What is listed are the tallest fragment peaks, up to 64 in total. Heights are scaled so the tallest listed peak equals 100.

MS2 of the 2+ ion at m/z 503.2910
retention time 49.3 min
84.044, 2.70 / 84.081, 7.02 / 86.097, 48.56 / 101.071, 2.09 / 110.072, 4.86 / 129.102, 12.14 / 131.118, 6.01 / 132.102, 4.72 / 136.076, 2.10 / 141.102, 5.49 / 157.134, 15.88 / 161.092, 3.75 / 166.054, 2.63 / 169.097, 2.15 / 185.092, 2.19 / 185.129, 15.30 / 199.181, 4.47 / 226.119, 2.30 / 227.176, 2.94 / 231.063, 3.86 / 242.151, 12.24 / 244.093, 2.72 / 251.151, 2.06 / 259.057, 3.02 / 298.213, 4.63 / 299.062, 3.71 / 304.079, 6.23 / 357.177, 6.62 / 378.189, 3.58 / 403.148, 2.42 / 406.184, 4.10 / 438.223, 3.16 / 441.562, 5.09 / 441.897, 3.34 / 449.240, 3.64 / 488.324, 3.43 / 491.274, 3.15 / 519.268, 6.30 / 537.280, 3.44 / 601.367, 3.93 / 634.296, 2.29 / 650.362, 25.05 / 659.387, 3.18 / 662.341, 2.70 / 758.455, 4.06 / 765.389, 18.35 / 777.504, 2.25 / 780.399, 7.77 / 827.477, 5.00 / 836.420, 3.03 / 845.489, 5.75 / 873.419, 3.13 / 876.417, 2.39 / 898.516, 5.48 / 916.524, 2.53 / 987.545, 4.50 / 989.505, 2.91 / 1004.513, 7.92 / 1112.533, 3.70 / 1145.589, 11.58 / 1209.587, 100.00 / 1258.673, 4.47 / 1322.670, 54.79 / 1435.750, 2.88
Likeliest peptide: KIFVGNVSAA
How sure: 99%
Other contenders: -
Theoretical neutral mass: 1004.5655 Da | Precursor mass error: +2.0 ppm | Intensity explained: 17% | Bonds covered: 5 of 9 | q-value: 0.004 | Protein: RNA-binding protein 14 (RBM14, Q96PK6) | Organism: Homo sapiens | Neutral mass: 1004.567 Da
Fragment annotation: 86.10 imm L/I, 84.08 imm K-NH3, 845.49 b8, 898.52 b9-H2O, 827.48 b8-H2O, 758.46 b7, 161.09 y2, 488.32 b4, 659.39 b6, 916.52 b9

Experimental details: Organism: Homo sapiens. Sample details: run type: fraction series; strain: SK-N-MC expressing HLA-A*02:01; material: cells; health: Ewing sarcoma; treatment: untreated; extract: HLA class I peptides (bb7.2 immunoprecipitation); fraction: 7. Peptides analyzed as is, no protease digest. Instrument | Orbitrap Fusion.